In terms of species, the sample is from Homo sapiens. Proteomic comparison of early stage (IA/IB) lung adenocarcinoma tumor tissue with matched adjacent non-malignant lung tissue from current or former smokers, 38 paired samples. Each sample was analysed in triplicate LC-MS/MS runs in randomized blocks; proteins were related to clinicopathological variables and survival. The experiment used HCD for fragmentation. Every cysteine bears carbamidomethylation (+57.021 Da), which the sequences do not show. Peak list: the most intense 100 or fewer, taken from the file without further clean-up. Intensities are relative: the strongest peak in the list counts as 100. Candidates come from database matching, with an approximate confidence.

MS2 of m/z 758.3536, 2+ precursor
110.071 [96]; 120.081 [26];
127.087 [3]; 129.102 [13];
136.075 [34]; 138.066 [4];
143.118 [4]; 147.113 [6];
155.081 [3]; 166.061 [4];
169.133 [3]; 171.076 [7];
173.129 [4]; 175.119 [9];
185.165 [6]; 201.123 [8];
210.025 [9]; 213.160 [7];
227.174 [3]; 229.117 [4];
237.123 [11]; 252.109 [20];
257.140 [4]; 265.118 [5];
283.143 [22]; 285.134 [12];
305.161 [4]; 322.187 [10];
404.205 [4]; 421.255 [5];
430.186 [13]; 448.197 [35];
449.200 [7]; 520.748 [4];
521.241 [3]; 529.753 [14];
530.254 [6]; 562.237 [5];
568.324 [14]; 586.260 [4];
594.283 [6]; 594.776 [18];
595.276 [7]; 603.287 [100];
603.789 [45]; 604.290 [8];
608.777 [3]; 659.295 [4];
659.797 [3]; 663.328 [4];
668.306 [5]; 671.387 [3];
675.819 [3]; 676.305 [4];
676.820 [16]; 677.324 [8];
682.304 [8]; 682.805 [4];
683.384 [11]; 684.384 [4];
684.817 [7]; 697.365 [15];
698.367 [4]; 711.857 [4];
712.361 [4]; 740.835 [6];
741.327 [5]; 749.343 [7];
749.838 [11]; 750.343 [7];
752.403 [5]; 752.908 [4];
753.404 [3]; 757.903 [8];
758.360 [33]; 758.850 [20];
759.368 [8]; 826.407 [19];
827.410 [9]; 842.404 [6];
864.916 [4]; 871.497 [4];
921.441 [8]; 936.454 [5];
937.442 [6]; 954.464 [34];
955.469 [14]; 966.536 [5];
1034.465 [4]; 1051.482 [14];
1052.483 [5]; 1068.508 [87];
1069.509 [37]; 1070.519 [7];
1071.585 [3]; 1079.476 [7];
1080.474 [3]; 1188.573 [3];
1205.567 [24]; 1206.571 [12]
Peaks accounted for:
322.19: y2 +RF
421.26: y3 +V
568.32: y4 +F
697.37: y5 +E
826.41: y6 +E
954.46: y7 +Q
1068.51: y8 +N
1205.57: y9 +H
603.29: y9^2
676.82: y10^2 +F
448.20: b3 +YFH
562.24: b4 +N
675.82: b10^2
305.16: y2-17
936.45: y7-18
937.44: y7-17
1051.48: y8-17
594.28: y9-18^2
594.78: y9-17^2
668.31: y10-17^2
430.19: b3-18
283.14: a2
749.34: precursor-18^2
749.84: precursor-17^2
252.11: internal-HN
257.14: internal-FH-28
285.13: internal-FH
110.07: imm. H
120.08: imm. F
136.08: imm. Y
449.20: b3 isotope
595.28: y9-17^2 isotope
603.79: y9^2 isotope
604.29: y9^2 2nd isotope
677.32: y10^2 isotope
698.37: y5 isotope
750.34: precursor-17^2 isotope
827.41: y6 isotope
955.47: y7 isotope
1052.48: y8-17 isotope
1069.51: y8 isotope
1070.52: y8 2nd isotope
1206.57: y9 isotope
Plausible peptides:
1. YFHNQEEFVRF: 99%
Modified residues: none | Monoisotopic mass: 1514.6943 Da | Bond coverage: 10 of 10 | Observed mass: 1514.693 Da | Stretches of unproven order: none